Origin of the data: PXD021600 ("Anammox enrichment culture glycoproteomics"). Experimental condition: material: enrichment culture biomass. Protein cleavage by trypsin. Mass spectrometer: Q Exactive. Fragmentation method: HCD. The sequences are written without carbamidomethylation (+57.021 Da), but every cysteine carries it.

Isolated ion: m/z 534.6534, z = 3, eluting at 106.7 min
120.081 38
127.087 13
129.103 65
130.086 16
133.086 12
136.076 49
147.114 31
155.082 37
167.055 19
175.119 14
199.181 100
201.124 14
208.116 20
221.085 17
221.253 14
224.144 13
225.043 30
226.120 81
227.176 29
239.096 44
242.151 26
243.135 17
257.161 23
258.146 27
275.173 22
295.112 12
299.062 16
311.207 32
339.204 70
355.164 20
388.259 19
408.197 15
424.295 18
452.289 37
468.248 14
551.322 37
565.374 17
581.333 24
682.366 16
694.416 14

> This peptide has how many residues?
The peptide has 14 residues.

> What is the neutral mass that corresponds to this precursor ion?
Evaluating 3 × (m/z − 1.00728) gives 1600.938 Da.

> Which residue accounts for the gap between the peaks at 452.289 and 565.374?
Between the peaks lies a gap of 113.085, matching leucine or isoleucine (L/I), for which the residue mass is 113.084.

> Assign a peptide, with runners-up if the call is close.
LLPGALIELMYIQK (prob. 99%)

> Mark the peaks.
y1 +K 147.114
y2 +Q 275.173
y3 +I 388.259
y4 +Y 551.322
y5 +M 682.366
b2 +LL 227.176
b5 +PGA 452.289
b6 +L 565.374
y1-H2O 129.103
y1-NH3 130.086
y2-H2O 257.161
y2-NH3 258.146
a2 199.181
a5 424.295
int. PGA 226.120
int. GAL 242.151
int. LPGA 339.204
int. LMY 408.197
int. PGALIE 581.333
immonium Y 136.076